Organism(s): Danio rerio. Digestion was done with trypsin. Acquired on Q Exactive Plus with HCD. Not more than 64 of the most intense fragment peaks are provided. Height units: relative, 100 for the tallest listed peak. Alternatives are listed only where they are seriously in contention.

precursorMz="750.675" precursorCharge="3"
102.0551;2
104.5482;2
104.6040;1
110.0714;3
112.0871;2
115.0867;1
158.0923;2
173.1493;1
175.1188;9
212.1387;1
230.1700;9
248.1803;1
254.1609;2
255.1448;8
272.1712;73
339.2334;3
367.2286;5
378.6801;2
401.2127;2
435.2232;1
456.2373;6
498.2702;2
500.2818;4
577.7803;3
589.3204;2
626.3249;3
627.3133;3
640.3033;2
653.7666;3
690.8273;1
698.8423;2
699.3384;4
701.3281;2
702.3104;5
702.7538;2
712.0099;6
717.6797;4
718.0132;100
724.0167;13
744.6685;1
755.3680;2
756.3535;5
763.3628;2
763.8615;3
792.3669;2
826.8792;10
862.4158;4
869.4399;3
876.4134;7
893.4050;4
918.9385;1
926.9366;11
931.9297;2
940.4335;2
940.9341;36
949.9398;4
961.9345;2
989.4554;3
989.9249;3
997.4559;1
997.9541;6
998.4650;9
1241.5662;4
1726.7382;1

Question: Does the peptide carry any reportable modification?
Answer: Yes: a TMT 6/10/11-plex tag on the N-terminus and phosphorylation on S12.

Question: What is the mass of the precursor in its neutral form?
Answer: M = (m/z − 1.00728) × 3 = 2249.003 Da.

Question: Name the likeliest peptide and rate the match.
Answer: [+229.1629]-HMEELEQDREGS[+79.9663]VEPR [99%]

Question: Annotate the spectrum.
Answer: [(175.1188, "y1"), (272.1712, "y2"), (401.2127, "y3"), (500.2818, "y4"), (367.2286, "b1"), (498.2702, "b2"), (627.3133, "b3"), (756.3535, "b4"), (378.6801, "b4^2"), (869.4399, "b5"), (435.2232, "b5^2"), (1241.5662, "b8"), (699.3384, "b9^2"), (763.8615, "b10^2"), (792.3669, "b11^2"), (989.9249, "b14^2"), (158.0923, "y1-NH3"), (254.1609, "y2-H2O"), (255.1448, "y2-NH3"), (626.3249, "y6-H3PO4"), (755.3680, "y7-H3PO4"), (456.2373, "y8-H3PO4^2"), (577.7803, "y10-H3PO4^2"), (698.8423, "y12-H3PO4^2"), (763.3628, "y13-H3PO4^2"), (893.4050, "y15-H3PO4^2"), (690.8273, "b9-NH3^2"), (826.8792, "b12-H3PO4^2"), (876.4134, "b13-H3PO4^2"), (940.9341, "b14-H3PO4^2"), (989.4554, "b15-H3PO4^2"), (339.2334, "a1"), (718.0132, "precursor-H3PO4^3"), (744.6685, "precursor-H2O^3"), (102.0551, "Imm-E"), (110.0714, "Imm-H"), (112.0871, "Imm-R-NH3"), (230.1700, "intact tag")]

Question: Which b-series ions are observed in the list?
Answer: b1, b2, b3, b4, b5, b8, b9, b10, b11 and b14.